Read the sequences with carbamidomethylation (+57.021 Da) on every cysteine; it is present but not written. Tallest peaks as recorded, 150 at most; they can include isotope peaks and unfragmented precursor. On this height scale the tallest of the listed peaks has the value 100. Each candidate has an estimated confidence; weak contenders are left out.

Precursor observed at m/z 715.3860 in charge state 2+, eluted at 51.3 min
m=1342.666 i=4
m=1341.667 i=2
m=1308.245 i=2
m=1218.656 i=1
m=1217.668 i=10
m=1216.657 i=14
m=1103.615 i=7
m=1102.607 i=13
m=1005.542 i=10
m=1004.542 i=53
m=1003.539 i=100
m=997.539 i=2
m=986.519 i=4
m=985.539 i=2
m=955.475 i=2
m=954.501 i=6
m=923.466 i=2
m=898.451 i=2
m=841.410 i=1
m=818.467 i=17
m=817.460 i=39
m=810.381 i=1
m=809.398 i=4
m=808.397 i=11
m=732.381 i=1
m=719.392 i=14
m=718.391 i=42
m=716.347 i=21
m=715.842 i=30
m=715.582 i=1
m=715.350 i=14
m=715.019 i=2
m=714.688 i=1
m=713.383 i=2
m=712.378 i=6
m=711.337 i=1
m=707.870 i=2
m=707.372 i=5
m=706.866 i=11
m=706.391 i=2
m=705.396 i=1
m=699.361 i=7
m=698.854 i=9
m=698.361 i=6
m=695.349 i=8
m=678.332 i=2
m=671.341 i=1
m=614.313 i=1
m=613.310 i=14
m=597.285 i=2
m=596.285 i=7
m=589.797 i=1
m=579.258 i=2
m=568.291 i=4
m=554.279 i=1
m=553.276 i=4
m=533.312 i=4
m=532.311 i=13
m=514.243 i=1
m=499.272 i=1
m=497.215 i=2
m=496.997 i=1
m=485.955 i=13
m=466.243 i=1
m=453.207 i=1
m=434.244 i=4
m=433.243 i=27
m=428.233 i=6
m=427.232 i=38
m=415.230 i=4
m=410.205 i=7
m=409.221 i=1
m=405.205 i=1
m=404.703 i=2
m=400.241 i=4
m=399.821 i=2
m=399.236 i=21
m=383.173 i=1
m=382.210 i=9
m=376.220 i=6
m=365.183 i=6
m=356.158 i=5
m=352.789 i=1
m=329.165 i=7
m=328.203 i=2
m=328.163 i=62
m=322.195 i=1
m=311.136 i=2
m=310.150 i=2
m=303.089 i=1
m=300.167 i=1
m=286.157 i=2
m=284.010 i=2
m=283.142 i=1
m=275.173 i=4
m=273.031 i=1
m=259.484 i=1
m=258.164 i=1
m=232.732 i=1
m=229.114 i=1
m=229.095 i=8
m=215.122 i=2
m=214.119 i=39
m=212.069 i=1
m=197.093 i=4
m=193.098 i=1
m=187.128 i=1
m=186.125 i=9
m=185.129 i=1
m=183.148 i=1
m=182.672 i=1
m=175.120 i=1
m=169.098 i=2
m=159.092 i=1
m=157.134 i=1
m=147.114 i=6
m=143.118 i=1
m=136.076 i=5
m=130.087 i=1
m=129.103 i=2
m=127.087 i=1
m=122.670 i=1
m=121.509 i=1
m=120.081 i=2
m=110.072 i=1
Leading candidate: VNNVWVWVGTQK
ID confidence: 99%
Formula: C67H100N18O17 | Theoretical neutral mass: 1428.7514 Da | From protein: E-selectin (SELE, P16581) | Position in protein: 77-88 | Species: Homo sapiens | Observed mass: 1428.757 Da
Marked peaks: 1003.539: y8 | 328.163: b3 | 1004.542: y8+i | 718.391: y6 | 214.119: b2 | 817.460: y7 | 427.232: b4 | 433.243: y4 | 399.236: a4 | 818.467: y7+i | 613.310: b5 | 719.392: y6+i | 1216.657: y10 | 532.311: y5 | 1102.607: y9 | 706.866: precursor-17^2 | 1005.542: y8+2i | 1217.668: y10+i | 186.125: a2 | 695.349: b6-17 | 229.095: int(NN) | 329.165: b3+i | 1103.615: y9+i | 596.285: b5-17 | 410.205: b4-17 | 712.378: b6 | 428.233: b4+i | 147.114: y1 | 376.220: y3 | 707.372: precursor-17^2+i | 434.244: y4+i | 197.093: b2-17 | 986.519: y8-17 | 275.173: y2 | 400.241: a4+i | 415.230: y4-18 | 533.312: y5+i | 129.103: y1-18 | 311.136: b3-17 | 597.285: b5-17+i | 286.157: int(VW) | 713.383: b6+i | 997.539: b8 | 215.122: b2+i | 310.150: b3-18 | 707.870: precursor-17^2+2i | 159.092: W immonium | 300.167: a3 | 514.243: int(NNVW) | 409.221: b4-18 | 130.087: y1-17 | 614.313: b5+i | 187.128: a2+i

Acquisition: The analysed material came from Homo sapiens. Digestion enzyme: trypsin. Precursors were fragmented using HCD.